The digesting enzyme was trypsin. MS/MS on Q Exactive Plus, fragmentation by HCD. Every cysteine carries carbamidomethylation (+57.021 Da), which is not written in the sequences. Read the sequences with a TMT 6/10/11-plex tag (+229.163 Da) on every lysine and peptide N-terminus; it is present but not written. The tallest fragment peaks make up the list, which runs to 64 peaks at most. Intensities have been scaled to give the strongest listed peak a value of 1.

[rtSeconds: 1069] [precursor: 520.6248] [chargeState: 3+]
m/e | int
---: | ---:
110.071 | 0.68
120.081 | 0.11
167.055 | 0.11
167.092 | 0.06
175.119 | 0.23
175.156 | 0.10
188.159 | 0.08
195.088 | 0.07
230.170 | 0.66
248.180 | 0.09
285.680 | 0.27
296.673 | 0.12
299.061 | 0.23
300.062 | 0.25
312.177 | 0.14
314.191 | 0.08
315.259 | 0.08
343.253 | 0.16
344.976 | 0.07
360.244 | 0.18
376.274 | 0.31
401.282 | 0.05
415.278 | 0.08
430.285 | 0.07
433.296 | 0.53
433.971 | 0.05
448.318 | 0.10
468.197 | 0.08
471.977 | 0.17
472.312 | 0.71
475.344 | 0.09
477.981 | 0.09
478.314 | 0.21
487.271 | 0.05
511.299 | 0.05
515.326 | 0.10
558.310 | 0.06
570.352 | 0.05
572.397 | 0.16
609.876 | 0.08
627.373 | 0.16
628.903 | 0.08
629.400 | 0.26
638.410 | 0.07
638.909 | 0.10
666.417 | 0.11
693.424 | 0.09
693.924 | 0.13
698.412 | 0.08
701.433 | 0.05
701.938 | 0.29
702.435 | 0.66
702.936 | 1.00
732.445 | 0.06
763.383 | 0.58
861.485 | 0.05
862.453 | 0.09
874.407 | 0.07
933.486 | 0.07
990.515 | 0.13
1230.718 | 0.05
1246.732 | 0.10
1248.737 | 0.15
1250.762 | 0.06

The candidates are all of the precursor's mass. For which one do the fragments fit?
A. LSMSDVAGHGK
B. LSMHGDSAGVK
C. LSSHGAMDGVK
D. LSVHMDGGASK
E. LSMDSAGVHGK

A, that is, LSMSDVAGHGK. Matched ions (b and y): 13 for A, 4 for B, 4 for C, 4 for D and 8 for E.

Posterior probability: 0.99
Fragment annotation: 110.071 -> Imm-H, 230.170 -> cleaved tag, 285.680 -> y3^2+, 314.191 -> y4^2+, 315.259 -> a1, 343.253 -> b1, 376.274 -> y1, 430.285 -> b2, 433.296 -> y2, 570.352 -> y3, 627.373 -> y4, 698.412 -> y5, 763.383 -> b5, 862.453 -> b6, 933.486 -> b7, 990.515 -> b8